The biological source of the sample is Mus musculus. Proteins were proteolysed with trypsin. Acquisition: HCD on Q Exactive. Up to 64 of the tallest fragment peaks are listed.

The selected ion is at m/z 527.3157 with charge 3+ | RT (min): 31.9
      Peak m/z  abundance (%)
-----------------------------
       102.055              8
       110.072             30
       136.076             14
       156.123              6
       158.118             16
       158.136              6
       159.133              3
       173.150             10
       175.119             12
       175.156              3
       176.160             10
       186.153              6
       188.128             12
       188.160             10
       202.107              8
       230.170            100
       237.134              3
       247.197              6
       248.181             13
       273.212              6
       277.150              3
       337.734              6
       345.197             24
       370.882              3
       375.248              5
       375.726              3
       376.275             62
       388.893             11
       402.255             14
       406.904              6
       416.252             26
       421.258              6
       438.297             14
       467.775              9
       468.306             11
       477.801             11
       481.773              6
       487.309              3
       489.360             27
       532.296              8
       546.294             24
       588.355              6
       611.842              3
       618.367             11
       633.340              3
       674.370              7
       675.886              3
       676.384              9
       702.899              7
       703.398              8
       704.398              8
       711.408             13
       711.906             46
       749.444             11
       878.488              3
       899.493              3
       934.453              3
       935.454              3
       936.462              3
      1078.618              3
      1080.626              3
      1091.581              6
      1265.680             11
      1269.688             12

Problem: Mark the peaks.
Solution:
* 102.055 = imm E
* 230.170 = intact tag
* 345.197 = b1
* 376.275 = y1
* 416.252 = b3^2+
* 481.773 = b4^2+
* 489.360 = y2
* 546.294 = b5^2+
* 749.444 = y4
* 878.488 = y5
* 1091.581 = b5

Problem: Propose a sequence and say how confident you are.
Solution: (tmt)-DK(tmt)EMELK(tmt) (confidence 0.99)

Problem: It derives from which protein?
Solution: Homer protein homolog 2 (Homer2, Q9QWW1), residues 262 to 268.

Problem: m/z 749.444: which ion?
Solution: m/z 749.444 is identified as y4, representing the last 4 residues (MELK), charge 1+.